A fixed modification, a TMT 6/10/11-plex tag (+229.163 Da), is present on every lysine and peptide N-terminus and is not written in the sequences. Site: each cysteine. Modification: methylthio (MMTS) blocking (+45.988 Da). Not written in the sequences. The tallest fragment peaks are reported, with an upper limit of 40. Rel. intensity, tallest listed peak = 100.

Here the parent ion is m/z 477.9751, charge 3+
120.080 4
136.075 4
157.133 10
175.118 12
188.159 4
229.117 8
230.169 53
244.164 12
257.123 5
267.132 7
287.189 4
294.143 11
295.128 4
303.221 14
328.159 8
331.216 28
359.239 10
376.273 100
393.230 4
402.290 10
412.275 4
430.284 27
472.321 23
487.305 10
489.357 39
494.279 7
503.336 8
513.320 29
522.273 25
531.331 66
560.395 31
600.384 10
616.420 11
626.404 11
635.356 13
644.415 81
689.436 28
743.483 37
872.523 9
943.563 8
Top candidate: TVTLVEAIK 0.99
Formula: C60[13C]8H120N12[15N]2O18
Bonds covered: 8 of 8
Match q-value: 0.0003
Measured neutral mass: 1430.903 Da
Order taken from the database: none
Identified fragments: y1 at 376.273, y2 at 489.357, y3 at 560.395, y4 at 689.436, b1 at 331.216, b2 at 430.284, b3 at 531.331, b4 at 644.415, b5 at 743.483, b6 at 872.523, b7 at 943.563, b2-H2O at 412.275, b3-H2O at 513.320, b4-H2O at 626.404, a1 at 303.221, a2 at 402.290, a3 at 503.336, a4 at 616.420, int. VE at 229.117, intact tag at 230.169

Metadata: Species in the dataset: Mus musculus and Rattus norvegicus. enzyme=trypsin. Measurements were performed with Q Exactive HF as the instrument.